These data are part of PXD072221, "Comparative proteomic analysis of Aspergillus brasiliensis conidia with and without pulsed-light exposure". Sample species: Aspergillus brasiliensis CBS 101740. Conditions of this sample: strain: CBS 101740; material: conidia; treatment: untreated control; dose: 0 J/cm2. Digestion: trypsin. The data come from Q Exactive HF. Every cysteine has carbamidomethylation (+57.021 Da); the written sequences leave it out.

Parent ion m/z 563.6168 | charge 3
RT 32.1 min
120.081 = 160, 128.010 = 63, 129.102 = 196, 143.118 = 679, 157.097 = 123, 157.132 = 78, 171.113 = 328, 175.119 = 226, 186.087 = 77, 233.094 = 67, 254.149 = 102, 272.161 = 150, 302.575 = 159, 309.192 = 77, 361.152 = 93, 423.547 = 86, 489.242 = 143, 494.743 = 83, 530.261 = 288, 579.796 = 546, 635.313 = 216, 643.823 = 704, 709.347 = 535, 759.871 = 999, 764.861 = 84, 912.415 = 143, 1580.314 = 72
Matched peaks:
a2 143.118
b2 171.113
y1 175.119
int(QG) 186.087
int(TM) 233.094
b3-18 254.149
b3 272.161
int(TMQ) 361.152
y4 489.242
y8^2 494.743
y9^2 530.261
y10^2 579.796
y11-17^2 635.313
y11^2 643.823
y12^2 709.347
y13^2 759.871
Top hit: GLTMQVAVERDEQGR
P(correct): 0.99
Close rivals: n/a
Modified residues: none; Precursor mass error: -1.5 ppm; Bond coverage: 8 of 14; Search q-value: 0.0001; Observed mass: 1687.829 Da